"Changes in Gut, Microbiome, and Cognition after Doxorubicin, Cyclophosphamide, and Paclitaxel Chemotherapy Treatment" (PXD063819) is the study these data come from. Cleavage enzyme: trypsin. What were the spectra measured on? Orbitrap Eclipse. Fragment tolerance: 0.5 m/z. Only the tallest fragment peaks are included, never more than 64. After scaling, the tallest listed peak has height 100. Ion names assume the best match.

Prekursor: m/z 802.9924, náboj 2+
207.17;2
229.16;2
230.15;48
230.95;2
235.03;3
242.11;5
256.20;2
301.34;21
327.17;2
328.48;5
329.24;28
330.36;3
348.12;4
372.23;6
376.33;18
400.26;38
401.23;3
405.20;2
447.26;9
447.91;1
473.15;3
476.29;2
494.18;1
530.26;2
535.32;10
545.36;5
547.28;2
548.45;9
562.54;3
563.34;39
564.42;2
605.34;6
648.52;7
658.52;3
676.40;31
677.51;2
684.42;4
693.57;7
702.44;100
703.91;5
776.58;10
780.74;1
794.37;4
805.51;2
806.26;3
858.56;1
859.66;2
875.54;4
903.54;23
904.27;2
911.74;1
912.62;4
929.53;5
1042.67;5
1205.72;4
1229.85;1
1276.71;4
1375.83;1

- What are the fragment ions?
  {"301.34": "a1", "329.24": "b1", "372.23": "a2", "376.33": "y1", "400.26": "b2", "447.26": "y2", "535.32": "a3", "545.36": "b3-H2O", "548.45": "y3", "563.34": "b3", "564.42": "b3 isotope", "605.34": "y4", "648.52": "a4", "658.52": "b4-H2O", "676.40": "b4", "677.51": "b4 isotope", "684.42": "y5-H2O", "702.44": "y5", "776.58": "a5", "875.54": "a6", "903.54": "b6", "912.62": "y7-NH3", "929.53": "y7", "1042.67": "y8", "1205.72": "y9", "1276.71": "y10"}

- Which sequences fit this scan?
  [+229.1629]-VAYLQVPGTAK[+229.1629]
How sure: 99%
Alternative assignments: none in contention

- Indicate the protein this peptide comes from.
  Calcium-activated chloride channel regulator 1 (Clca1, Q9D7Z6), residues 551 to 561.

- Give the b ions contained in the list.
  b1, b2, b3, b4 and b6.

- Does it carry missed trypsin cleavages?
  No missed sites.